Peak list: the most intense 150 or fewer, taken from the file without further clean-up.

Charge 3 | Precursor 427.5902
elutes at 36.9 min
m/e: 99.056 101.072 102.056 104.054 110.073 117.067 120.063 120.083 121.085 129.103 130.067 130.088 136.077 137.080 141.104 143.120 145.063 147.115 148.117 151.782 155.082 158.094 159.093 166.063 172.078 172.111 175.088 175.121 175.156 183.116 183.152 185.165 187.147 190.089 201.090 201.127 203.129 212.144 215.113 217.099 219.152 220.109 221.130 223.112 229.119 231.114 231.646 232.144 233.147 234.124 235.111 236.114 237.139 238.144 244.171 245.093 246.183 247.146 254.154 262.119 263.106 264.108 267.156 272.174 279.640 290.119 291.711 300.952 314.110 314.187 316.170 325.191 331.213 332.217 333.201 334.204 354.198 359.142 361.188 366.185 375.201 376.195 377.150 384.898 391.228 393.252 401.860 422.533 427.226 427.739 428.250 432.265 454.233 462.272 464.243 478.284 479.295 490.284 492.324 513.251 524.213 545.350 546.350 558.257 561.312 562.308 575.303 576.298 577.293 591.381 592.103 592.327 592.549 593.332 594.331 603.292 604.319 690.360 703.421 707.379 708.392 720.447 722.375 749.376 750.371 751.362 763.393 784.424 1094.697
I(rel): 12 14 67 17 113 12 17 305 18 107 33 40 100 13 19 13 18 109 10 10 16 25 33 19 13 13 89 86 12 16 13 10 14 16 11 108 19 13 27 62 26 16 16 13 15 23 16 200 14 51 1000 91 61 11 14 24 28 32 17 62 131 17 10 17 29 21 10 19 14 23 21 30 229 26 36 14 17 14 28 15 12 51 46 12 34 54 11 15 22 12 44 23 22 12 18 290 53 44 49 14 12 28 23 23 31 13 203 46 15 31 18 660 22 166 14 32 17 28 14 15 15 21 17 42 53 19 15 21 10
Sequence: VHPGVAEVVFVK, 0.95
PTMs: none; Calculated mass: 1279.7289 Da; Precursor error: +15.5 ppm; Matched intensity: 17%; Bond coverage: 8 of 11; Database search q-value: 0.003; Species: Homo sapiens; Measured neutral mass: 1279.749 Da; Termini: one end was not made by the enzyme
Interpreted peaks: {"102.056": "imm(E)", "110.073": "imm(H)", "120.083": "imm(F)", "121.085": "imm(F) 13C", "129.103": "y1-H2O", "130.088": "y1-NH3", "147.115": "y1", "148.117": "y1 13C", "237.139": "b2", "238.144": "b2 13C", "246.183": "y2", "393.252": "y3", "490.284": "b5", "492.324": "y4", "561.312": "b6", "591.381": "y5", "690.360": "b7", "703.421": "y6-NH3", "720.447": "y6"}

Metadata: The sample comes from Homo sapiens. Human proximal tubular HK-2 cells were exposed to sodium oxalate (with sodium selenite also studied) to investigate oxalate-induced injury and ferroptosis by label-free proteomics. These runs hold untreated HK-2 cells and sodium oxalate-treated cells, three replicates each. The peptides result from digestion with trypsin. The measurements used Q Exactive as the mass spectrometer and HCD for fragmentation.